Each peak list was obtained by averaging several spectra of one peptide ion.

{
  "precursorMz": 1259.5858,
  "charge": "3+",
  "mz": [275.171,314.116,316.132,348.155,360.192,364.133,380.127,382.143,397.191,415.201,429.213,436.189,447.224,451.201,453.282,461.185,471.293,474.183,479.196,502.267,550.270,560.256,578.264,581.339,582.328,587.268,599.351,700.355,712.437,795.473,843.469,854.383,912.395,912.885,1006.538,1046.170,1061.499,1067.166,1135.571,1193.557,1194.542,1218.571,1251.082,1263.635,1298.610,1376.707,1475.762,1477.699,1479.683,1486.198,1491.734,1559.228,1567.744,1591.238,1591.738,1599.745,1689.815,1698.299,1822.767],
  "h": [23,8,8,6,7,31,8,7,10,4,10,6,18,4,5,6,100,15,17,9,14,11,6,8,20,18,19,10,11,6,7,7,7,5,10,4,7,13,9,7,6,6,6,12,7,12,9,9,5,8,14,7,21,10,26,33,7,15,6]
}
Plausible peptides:
1. YSMPVPMMNIINGGEHADN(+0.98)NVDIQEFM(+15.99)IQPVGAK: outside chance, 35%
2. YSMPVPMMNIIN(+0.98)GGEHADNNVDIQEFM(+15.99)IQPVGAK: outside chance, 25%
3. YSMPVPMMNIINGGEHADNN(+0.98)VDIQEFM(+15.99)IQPVGAK: outside chance, 25%
4. YSMPVPMMN(+0.98)IINGGEHADNNVDIQEFM(+15.99)IQPVGAK: outside chance, 5%
The doubt is over which residue is modified.
Organism: Escherichia coli
Marked peaks, assuming the first: y3 (275.171), y5 (471.293), y6 (599.351), y7 (712.437), y9 (1006.538), y10 (1135.571), y11 (1263.635), y12 (1376.707), y13 (1491.734), y22^2 (1193.557), y27^2 (1486.198), y31^2 (1698.299), b3 (382.143), b4 (479.196), b5 (578.264), y6-NH3 (582.328), y8-CH4SO (795.473), y24-NH3^2 (1298.610), y27-NH3^2 (1477.699), y29-H2O^2 (1591.238), y29-NH3^2 (1591.738), b3-H2O (364.133), b4-H2O (461.185), b5-H2O (560.256), a4 (451.201), a5 (550.270), int SMP (316.132), int SMPV (415.201), int PMMN (474.183), int PMMNI (587.268), int PMMNII (700.355)

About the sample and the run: Sample organism: Escherichia coli. Fragmentation used: HCD.